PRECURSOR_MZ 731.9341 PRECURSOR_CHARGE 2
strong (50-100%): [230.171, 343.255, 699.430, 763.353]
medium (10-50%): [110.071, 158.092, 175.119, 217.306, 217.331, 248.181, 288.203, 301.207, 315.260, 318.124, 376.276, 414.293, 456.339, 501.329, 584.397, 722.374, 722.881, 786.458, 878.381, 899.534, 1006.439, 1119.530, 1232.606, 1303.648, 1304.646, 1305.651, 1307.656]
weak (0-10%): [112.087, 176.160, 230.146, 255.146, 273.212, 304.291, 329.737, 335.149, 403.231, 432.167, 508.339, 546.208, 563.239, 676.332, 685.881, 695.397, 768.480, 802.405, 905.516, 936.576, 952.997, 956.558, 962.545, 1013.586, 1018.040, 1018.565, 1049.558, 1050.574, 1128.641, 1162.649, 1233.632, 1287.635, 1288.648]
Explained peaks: y1 +R (175.119), y7 (695.397), y9 +PL (905.516), y10 +G (962.545), y11 +S (1049.558), y12 +I (1162.649), b1 +[TMT6plex]-A (301.207), b2 +I (414.293), b3 +S (501.329), b6 +GPL (768.480), b8 +PA (936.576), y1-NH3 (158.092), y2-NH3 (255.146), a1 (273.212), immonium R-NH3 (112.087), cleaved tag (230.171)
Sequences that fit:
* [TMT6plex]-AISGPLPAPASPR - 90%
Molecular formula: C63[13C]4H112N17[15N]O18
Monoisotopic mass: 1461.8507 Da
Precursor mass error: +2.0 ppm
Bonds covered: 7 of 12
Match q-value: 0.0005
Measured neutral mass: 1461.854 Da
Probably mixed in: [TMT6plex]-ILQDSLGGNC[Carbamidomethyl]R [z=2] - y2 (335.149), b2 (456.339), y5 (563.239), b3 (584.397), b4 (699.430), y7 (763.353), b5 (786.458), y8 (878.381), b7 (956.558), y9 (1006.439), b8 (1013.586), y10 (1119.530)

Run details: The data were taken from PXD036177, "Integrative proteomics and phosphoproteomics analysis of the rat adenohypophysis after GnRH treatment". The material is from Rattus norvegicus. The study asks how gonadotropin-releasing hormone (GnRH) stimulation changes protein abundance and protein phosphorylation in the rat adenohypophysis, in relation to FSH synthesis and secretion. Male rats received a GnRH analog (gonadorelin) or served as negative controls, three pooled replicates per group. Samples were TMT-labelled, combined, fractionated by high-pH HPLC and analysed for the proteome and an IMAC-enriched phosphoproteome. The sample: material: adenohypophysis; multiplexed conditions: negative control and GnRH (gonadorelin) treated. The protease used was trypsin. The measurements used Q Exactive HF as the mass spectrometer and HCD for fragmentation.